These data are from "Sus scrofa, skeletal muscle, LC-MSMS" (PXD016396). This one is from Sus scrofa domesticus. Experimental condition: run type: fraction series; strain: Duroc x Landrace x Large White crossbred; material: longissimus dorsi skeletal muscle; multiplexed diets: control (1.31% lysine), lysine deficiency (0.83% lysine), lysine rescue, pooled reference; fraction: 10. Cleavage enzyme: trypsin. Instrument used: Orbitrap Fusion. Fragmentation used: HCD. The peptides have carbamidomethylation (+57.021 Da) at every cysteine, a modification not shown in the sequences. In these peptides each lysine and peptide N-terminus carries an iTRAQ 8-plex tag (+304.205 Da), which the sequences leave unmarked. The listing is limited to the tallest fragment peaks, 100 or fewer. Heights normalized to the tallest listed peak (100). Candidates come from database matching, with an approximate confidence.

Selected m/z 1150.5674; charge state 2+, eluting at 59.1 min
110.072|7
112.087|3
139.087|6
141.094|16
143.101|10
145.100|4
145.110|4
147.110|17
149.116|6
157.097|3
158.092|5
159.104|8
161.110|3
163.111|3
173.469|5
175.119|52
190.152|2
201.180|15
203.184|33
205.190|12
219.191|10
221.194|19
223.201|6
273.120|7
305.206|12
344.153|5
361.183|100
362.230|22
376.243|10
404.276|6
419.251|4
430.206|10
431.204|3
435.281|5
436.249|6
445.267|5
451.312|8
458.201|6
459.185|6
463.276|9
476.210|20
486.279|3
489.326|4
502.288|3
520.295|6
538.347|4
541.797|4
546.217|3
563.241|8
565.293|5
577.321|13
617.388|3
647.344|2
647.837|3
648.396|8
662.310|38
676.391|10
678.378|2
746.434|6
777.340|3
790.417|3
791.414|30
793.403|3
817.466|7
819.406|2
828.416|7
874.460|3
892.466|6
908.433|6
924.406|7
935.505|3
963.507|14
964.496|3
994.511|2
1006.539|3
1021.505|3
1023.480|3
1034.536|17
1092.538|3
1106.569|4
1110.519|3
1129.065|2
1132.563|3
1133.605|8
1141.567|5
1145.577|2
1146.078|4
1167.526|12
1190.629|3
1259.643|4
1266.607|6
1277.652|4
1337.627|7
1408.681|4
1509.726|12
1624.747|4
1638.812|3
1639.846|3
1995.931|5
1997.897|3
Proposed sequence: GTGGVDTAAVGSVFDVSN(+0.98)ADR
Posterior probability: 99%
Mass error: -1.4 ppm | Bonds covered: 19 of 20 | Precursor neutral mass: 2299.120 Da
Labelled peaks:
m/z 175.119: y1
m/z 361.183: y3
m/z 476.210: y4
m/z 563.241: y5
m/z 662.310: y6
m/z 777.340: y7
m/z 924.406: y8
m/z 1023.480: y9
m/z 1110.519: y10
m/z 1167.526: y11
m/z 1266.607: y12
m/z 1337.627: y13
m/z 1408.681: y14
m/z 1509.726: y15
m/z 1624.747: y16
m/z 362.230: b1
m/z 463.276: b2
m/z 520.295: b3
m/z 577.321: b4
m/z 676.391: b5
m/z 791.414: b6
m/z 892.466: b7
m/z 963.507: b8
m/z 1034.536: b9
m/z 1133.605: b10
m/z 1190.629: b11
m/z 1277.652: b12
m/z 1638.812: b15
m/z 158.092: y1-NH3
m/z 273.120: y2-NH3
m/z 344.153: y3-NH3
m/z 458.201: y4-H2O
m/z 459.185: y4-NH3
m/z 546.217: y5-NH3
m/z 445.267: b2-H2O
m/z 502.288: b3-H2O
m/z 874.460: b7-H2O
m/z 1259.643: b12-H2O
m/z 435.281: a2
m/z 648.396: a5
m/z 935.505: a8
m/z 1006.539: a9
m/z 1141.567: precursor-H2O(2+)
m/z 157.097: GV internal
m/z 112.087: immonium R-NH3